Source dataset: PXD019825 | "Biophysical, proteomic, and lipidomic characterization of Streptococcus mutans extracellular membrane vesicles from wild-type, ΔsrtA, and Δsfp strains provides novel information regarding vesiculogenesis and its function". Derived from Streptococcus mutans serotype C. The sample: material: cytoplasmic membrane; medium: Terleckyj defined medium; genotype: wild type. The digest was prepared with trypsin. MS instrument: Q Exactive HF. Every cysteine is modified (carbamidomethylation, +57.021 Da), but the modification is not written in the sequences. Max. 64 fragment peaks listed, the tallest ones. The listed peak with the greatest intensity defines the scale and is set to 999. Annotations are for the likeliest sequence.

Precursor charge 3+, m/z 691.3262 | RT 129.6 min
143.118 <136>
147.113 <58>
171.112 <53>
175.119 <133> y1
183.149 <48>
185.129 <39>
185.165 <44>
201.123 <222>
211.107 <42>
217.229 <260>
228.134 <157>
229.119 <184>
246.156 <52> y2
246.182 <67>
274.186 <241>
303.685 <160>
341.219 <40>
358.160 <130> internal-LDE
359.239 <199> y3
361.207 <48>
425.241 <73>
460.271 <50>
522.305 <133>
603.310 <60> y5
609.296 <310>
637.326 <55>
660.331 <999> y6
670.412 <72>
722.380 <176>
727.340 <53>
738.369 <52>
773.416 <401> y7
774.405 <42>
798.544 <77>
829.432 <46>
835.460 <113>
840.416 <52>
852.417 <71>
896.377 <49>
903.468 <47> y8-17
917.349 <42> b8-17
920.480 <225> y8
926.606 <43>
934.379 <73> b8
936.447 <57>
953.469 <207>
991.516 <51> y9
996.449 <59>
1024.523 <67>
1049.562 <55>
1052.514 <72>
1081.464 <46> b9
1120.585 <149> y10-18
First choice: TTNEMLDEFAFLGEDLAR (0.99)
PTMs: none; Elemental formula: C90H138N22O32S; Monoisotopic mass: 2070.9568 Da; Share of listed intensity explained: 41%; Bonds covered: 9 of 17; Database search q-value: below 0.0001; Protein's organism: Streptococcus mutans; Observed mass: 2070.957 Da; Order taken from the database: T1-E8, E14-D15